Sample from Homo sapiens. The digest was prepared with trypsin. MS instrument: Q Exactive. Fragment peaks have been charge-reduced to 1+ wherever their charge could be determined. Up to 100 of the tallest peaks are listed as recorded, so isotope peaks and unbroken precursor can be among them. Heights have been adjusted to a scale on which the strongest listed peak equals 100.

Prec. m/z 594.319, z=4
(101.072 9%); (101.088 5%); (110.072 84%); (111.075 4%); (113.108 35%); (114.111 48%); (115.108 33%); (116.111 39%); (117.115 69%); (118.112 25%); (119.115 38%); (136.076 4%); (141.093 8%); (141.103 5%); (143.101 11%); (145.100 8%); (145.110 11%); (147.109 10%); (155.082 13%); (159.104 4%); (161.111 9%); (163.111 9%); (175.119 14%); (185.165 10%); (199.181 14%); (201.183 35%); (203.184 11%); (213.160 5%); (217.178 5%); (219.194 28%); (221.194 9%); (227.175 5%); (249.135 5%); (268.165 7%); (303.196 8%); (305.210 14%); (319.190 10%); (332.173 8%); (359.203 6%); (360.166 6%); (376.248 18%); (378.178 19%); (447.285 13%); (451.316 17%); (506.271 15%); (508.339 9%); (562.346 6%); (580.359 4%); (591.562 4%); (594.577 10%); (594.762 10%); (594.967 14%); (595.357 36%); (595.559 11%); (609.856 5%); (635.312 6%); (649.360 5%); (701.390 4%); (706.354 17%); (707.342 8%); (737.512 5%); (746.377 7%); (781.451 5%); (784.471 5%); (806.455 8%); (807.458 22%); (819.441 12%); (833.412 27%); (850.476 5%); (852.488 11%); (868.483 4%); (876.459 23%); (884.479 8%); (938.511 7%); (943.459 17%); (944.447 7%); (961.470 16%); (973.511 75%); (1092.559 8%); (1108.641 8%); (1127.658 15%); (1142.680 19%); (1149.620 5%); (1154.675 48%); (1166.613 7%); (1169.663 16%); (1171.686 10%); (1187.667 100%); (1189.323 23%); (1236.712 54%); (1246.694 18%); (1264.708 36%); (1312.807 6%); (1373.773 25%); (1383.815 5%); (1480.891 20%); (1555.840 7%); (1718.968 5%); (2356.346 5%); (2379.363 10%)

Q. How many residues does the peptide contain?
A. Length: 16 residues.

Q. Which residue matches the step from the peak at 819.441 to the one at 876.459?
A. The residue mass of glycine (G) is 57.021, which matches the gap of 57.018.

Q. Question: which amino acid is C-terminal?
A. Arginine (R).

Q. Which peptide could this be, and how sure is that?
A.
#1 (itraq8)-K(itraq8)ESSSHHPGIAEFPSR (0.99)

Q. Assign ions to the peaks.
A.
- Imm-H, 110.072
- y9, 973.511
- reporter ion, 117.115
- a6, 1236.712
- reporter ion, 114.111
- reporter ion, 116.111
- reporter ion, 119.115
- b6, 1264.708
- reporter ion, 113.108
- reporter ion, 115.108
- reporter ion, 118.112
- y8, 876.459
- b6-H2O, 1246.694
- y6, 706.354
- y4, 506.271
- b5, 1127.658
- y1, 175.119
- intact tag, 305.210
- y7, 819.441
- y10-H2O, 1092.559
- b9, 1555.840
- internal PGI, 268.165
- y5, 635.312
- y3, 359.203
- b1, 737.512
- b7++, 701.390
- Imm-H iso1, 111.075

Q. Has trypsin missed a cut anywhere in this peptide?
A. 1, namely after K1.

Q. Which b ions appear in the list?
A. b1, b5, b6, b7 and b9.

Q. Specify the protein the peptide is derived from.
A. Fibrinogen alpha chain (FGA, P02671), residues 558 to 573.